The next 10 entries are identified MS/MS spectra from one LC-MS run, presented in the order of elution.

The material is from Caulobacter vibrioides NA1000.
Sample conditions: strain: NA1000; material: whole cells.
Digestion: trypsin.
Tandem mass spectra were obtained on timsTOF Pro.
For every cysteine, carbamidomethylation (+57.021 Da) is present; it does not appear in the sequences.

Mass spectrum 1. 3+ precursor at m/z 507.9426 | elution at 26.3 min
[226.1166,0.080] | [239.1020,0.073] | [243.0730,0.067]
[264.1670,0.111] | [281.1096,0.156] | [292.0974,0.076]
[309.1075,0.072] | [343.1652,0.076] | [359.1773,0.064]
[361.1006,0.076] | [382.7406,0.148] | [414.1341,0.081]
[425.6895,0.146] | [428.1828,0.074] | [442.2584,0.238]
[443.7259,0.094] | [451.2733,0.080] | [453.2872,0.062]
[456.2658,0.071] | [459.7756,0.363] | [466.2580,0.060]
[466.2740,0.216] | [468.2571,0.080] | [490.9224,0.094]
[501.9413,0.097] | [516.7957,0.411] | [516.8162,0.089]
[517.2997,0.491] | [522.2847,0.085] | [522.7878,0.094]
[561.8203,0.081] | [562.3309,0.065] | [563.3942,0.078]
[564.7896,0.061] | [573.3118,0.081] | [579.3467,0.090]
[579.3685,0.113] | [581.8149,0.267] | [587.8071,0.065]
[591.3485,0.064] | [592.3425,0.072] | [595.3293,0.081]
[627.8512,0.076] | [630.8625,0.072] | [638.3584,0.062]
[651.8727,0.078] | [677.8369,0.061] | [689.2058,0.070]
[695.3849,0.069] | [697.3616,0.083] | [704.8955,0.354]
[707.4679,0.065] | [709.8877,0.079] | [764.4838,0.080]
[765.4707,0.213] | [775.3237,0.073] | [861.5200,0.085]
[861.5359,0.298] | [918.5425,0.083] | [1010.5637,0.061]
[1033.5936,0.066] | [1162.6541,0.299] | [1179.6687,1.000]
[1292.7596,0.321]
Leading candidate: NDIFNGPGKIYKR
P(correct): 0.99
Could also be: n/a
Labelled peaks: b3 (343.1652), y6++ (382.7406), y8-NH3++ (451.2733), y8++ (459.7756), y3 (466.2740), precursor-H2O+++ (501.9413), y9++ (516.7957), y9++ 13C (517.2997), y4-NH3 (562.3309), y4 (579.3685), y10-NH3++ (581.8149), y11-NH3++ (638.3584), y12-H2O++ (695.3849), y5 (707.4679), y6 (764.4838), y7 (861.5359), y8 (918.5425), y10-NH3 (1162.6541), y10 (1179.6687), y11 (1292.7596)

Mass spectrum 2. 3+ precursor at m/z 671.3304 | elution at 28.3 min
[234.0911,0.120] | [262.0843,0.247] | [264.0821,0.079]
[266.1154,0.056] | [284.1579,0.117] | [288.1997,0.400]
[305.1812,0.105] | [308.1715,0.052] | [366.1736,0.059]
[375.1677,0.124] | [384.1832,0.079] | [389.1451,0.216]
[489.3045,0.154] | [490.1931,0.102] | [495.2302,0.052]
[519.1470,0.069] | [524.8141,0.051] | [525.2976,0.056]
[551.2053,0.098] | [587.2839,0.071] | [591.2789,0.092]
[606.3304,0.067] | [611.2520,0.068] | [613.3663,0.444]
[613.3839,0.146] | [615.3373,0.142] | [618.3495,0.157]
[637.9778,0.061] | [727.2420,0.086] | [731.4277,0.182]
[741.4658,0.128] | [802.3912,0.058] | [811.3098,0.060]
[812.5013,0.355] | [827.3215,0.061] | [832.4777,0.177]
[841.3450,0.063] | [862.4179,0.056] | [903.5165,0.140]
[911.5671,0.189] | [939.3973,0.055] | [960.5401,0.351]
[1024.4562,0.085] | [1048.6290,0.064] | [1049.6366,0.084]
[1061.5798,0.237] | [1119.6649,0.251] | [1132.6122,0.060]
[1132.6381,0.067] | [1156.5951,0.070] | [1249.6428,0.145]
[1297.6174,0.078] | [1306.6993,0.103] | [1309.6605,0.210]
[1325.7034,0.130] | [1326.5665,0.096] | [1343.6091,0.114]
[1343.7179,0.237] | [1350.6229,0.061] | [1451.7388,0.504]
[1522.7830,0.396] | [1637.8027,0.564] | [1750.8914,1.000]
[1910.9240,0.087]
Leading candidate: TCLDAGCDAHVAKPIDLR
P(correct): 0.99
Could also be: n/a
Labelled peaks: a2 (234.0911), b2 (262.0843), y2 (288.1997), AHV internal (308.1715), b3 (375.1677), b4 (490.1931), y9++ (524.8141), b10++ (551.2053), y5 (613.3663), y6 (741.4658), y7 (812.5013), y8 (911.5671), y9 (1048.6290), y10 (1119.6649), y13 (1451.7388), y14 (1522.7830), y15 (1637.8027), y16 (1750.8914), y17 (1910.9240)

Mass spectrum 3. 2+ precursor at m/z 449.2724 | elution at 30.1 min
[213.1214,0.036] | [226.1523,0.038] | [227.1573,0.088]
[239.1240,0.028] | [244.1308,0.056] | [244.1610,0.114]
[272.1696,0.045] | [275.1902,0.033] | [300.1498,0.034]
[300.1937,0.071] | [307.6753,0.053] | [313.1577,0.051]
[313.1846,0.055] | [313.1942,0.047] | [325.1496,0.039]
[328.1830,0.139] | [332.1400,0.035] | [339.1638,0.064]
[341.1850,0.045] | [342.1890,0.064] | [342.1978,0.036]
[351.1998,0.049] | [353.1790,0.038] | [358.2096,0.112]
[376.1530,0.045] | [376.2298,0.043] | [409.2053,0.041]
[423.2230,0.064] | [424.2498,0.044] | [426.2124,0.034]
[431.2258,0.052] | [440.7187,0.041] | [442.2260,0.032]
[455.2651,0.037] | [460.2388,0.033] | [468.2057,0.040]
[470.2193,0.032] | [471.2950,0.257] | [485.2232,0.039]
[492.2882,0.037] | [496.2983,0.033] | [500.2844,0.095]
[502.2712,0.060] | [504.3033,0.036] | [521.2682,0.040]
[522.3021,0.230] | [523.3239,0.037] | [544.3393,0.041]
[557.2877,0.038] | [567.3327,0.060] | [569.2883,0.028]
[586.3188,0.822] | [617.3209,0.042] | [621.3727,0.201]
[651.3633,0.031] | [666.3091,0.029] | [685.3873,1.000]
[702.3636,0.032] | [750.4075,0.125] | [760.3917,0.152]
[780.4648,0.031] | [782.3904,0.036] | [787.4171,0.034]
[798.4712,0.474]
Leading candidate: VLVDINPK
P(correct): 0.99
Could also be: n/a
Labelled peaks: y2 (244.1610), y3-NH3 (341.1850), y3 (358.2096), VDIN internal (442.2260), y4 (471.2950), y5-NH3 (569.2883), y5 (586.3188), y6 (685.3873), y7-H2O (780.4648), y7 (798.4712)

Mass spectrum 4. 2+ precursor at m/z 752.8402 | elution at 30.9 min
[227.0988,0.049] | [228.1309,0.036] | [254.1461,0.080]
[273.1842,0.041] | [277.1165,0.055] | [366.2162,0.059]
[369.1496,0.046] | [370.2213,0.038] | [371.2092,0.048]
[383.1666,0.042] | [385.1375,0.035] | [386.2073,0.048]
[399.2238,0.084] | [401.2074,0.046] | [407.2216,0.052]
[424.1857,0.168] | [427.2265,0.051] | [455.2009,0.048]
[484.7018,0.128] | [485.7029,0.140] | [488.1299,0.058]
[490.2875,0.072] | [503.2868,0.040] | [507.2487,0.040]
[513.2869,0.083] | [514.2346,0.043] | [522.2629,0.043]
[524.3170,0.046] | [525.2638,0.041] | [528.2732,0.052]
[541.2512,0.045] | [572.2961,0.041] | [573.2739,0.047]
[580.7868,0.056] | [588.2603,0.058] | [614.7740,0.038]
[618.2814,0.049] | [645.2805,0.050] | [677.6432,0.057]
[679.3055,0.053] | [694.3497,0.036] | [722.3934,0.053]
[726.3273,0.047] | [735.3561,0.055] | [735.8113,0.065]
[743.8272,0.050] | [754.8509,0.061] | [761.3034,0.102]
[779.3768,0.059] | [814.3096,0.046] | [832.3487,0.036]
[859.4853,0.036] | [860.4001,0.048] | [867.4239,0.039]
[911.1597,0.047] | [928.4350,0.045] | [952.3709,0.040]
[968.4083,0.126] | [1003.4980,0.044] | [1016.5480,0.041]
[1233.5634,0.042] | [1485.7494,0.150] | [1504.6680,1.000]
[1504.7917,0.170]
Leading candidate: FEFLHADMHSDR
P(correct): 0.99
Could also be: n/a
Labelled peaks: b2 (277.1165), b3 (424.1857), y8++ (484.7018), y4 (514.2346), y9++ (541.2512), y10++ (614.7740), y5 (645.2805), y11++ (679.3055), precursor-H2O++ (743.8272), y7-NH3 (814.3096), b7 (860.4001), y8 (968.4083), precursor (1504.6680)

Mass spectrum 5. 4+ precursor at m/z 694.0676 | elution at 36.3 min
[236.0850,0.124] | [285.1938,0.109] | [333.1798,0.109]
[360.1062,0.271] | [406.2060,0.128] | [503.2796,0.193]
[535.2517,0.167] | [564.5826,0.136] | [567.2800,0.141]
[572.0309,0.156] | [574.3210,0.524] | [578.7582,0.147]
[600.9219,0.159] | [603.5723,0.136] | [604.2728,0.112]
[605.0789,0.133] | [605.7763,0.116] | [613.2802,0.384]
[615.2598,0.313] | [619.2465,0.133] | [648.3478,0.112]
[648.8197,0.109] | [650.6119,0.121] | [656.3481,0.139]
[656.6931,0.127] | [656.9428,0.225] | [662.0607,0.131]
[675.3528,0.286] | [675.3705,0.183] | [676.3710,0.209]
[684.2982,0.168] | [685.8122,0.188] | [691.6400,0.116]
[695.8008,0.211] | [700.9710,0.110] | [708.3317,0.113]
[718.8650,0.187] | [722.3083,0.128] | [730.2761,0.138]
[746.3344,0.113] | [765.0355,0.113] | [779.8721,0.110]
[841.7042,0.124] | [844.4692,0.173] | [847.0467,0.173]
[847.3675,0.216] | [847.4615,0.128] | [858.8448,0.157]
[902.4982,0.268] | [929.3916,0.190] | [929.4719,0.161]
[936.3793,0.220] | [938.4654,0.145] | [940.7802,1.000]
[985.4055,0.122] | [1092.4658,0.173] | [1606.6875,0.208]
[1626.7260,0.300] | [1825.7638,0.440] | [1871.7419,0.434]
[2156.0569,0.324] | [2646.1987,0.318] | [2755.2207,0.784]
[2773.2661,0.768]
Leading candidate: EDDMQHDFYRPGGWHNLTAGLDAK
P(correct): 0.90
Could also be: n/a
Labelled peaks: y3 (333.1798), b3 (360.1062), y5 (503.2796), y6 (574.3210), y7 (675.3705), y14++ (718.8650), b14-H2O++ (858.8448), y9 (902.4982), b15++ (936.3793), b15 (1871.7419), precursor (2773.2661)

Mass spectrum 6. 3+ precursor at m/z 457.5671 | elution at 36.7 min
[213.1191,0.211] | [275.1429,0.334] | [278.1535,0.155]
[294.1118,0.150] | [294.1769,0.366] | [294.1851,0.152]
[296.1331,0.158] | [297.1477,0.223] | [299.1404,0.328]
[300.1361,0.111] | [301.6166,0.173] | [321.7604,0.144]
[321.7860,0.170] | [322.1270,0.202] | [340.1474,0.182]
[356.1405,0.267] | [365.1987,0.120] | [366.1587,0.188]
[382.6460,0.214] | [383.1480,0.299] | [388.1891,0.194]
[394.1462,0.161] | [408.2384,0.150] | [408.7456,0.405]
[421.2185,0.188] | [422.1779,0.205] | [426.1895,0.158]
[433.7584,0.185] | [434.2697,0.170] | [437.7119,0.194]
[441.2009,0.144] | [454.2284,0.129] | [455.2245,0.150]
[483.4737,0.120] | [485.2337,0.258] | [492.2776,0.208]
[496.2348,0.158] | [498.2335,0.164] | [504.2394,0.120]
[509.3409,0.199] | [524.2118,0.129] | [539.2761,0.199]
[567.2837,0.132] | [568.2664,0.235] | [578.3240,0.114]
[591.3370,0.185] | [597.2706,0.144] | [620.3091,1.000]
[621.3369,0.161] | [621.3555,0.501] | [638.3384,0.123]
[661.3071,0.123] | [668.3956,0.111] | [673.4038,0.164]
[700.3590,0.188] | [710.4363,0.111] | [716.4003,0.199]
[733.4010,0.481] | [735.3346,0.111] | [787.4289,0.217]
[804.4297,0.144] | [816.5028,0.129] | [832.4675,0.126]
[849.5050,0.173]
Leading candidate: AMHNLALYYFK
P(correct): 0.98
Could also be: n/a
Labelled peaks: y2 (294.1851), b3 (340.1474), b9++ (539.2761), b5 (567.2837), y4 (620.3091), y5 (733.4010), y6 (804.4297)

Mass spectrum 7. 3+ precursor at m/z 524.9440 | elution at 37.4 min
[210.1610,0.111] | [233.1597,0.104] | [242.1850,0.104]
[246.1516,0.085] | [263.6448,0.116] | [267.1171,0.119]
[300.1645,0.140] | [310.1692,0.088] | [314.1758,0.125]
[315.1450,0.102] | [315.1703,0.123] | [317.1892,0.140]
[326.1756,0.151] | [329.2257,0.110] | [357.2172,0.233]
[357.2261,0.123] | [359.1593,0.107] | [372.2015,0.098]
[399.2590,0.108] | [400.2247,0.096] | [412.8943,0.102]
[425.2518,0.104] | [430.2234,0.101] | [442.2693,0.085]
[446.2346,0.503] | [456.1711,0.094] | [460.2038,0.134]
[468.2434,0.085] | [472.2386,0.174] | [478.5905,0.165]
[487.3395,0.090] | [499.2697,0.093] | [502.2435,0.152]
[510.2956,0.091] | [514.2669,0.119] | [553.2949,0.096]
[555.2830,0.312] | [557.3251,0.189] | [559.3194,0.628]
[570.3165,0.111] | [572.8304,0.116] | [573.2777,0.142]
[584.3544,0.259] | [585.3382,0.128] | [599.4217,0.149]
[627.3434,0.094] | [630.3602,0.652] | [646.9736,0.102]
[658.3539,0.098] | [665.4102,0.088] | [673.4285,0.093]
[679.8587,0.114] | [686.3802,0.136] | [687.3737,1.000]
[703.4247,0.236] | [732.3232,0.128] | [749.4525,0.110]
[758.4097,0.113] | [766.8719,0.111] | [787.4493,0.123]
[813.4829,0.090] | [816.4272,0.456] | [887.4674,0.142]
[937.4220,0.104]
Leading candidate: LTSEAALAEGALEAAR
P(correct): 0.99
Could also be: n/a
Labelled peaks: y2 (246.1516), y3-NH3 (300.1645), y3 (317.1892), y4 (446.2346), b5 (502.2435), b6-H2O (555.2830), y5 (559.3194), b6 (573.2777), y6 (630.3602), y14++ (679.8587), b7 (686.3802), y7 (687.3737), y8 (816.4272), y9 (887.4674)

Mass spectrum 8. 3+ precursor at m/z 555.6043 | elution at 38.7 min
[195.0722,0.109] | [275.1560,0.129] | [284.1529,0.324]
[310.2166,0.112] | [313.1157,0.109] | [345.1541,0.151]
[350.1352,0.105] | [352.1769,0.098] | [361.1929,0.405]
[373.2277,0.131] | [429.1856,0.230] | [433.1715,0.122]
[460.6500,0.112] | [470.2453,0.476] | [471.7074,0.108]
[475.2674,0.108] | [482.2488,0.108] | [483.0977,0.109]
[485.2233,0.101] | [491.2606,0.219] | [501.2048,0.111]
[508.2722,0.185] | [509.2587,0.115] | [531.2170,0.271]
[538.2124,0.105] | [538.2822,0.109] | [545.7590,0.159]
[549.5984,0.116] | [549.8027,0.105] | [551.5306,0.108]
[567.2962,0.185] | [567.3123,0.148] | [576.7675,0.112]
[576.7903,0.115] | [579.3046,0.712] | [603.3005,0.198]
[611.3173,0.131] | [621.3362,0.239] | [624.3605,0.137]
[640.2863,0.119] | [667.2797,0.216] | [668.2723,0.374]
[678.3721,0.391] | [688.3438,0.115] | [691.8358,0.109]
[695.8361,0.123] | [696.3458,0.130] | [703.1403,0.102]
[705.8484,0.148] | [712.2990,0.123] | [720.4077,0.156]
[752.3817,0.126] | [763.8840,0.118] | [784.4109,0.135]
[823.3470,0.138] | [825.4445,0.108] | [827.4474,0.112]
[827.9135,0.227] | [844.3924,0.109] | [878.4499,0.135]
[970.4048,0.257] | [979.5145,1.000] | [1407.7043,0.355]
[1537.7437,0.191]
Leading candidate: QEGYAHPGFVAFWR
P(correct): 0.99
Could also be: n/a
Labelled peaks: EGY internal (350.1352), y2 (361.1929), GYAH internal (429.1856), b9-H2O++ (485.2233), y3 (508.2722), b5-H2O (531.2170), precursor-H2O+++ (549.5984), y4 (579.3046), b6-H2O (668.2723), y5 (678.3721), y12-NH3++ (695.8361), b8-NH3 (823.3470), y6 (825.4445), b9-NH3 (970.4048), y8 (979.5145), y12 (1407.7043)

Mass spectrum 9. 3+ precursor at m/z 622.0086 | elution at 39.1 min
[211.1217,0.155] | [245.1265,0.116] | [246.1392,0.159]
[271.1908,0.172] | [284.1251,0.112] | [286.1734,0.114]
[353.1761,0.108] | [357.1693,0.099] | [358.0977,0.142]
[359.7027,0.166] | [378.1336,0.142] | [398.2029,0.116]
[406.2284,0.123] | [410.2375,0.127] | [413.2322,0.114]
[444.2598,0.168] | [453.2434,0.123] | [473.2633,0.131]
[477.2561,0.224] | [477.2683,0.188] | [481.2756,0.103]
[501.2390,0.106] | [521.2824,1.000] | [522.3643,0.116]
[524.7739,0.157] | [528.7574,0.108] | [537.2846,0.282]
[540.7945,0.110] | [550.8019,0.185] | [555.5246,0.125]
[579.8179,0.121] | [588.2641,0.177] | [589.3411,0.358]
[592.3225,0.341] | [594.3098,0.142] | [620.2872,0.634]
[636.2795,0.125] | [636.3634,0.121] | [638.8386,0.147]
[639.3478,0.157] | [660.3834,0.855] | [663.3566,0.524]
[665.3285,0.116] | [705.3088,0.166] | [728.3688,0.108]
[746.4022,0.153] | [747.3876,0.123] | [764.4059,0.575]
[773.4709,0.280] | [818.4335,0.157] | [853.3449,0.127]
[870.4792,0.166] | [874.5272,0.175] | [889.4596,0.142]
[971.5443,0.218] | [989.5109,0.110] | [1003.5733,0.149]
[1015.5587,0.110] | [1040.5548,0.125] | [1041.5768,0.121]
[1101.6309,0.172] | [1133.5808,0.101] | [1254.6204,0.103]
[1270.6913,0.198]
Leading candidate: AGHGVVAATPETLAIMAVR
P(correct): 0.99
Could also be: n/a
Labelled peaks: TLA internal (286.1734), b6 (521.2824), y10++ (550.8019), y5 (589.3411), b7 (592.3225), y6 (660.3834), b8 (663.3566), b9-H2O (746.4022), b9 (764.4059), y7 (773.4709), y8 (874.5272), y9 (1003.5733)

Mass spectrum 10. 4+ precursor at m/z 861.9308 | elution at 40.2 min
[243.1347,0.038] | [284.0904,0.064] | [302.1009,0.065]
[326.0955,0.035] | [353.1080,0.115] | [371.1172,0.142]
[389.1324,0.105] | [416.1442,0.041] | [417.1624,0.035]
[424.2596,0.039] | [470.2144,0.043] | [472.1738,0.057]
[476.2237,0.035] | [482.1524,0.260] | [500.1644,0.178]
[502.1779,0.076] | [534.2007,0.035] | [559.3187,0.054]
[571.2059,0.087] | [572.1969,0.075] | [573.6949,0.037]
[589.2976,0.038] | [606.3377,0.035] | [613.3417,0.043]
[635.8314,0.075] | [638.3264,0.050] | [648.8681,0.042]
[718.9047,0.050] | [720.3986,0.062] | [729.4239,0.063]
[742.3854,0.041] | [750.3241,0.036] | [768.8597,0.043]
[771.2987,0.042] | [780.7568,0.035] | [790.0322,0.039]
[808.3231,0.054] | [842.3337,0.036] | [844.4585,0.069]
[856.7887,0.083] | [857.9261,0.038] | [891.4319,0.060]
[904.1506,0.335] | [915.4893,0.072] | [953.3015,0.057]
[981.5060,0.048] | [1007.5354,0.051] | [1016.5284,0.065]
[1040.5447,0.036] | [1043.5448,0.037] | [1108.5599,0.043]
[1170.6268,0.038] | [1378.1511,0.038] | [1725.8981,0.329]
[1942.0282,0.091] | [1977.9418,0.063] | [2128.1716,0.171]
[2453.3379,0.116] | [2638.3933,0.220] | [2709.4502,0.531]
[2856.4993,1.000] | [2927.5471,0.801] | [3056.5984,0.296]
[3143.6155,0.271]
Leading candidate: EGDSEAFAADLPDRPISPHPNLVTADGLAAIER
P(correct): 0.90
Could also be: n/a
Labelled peaks: IE internal (243.1347), b3-H2O (284.0904), b3 (302.1009), b4-H2O (371.1172), b4 (389.1324), PNLV internal (424.2596), b5-H2O (500.1644), y5 (559.3187), b6-H2O (571.2059), y12-NH3++ (606.3377), y14++ (720.3986), y7 (729.4239), y8 (844.4585), y9 (915.4893), y10 (1016.5284), b27-H2O++ (1378.1511), y25 (2638.3933), y26 (2709.4502), y27 (2856.4993), y28 (2927.5471), y29 (3056.5984), y30 (3143.6155)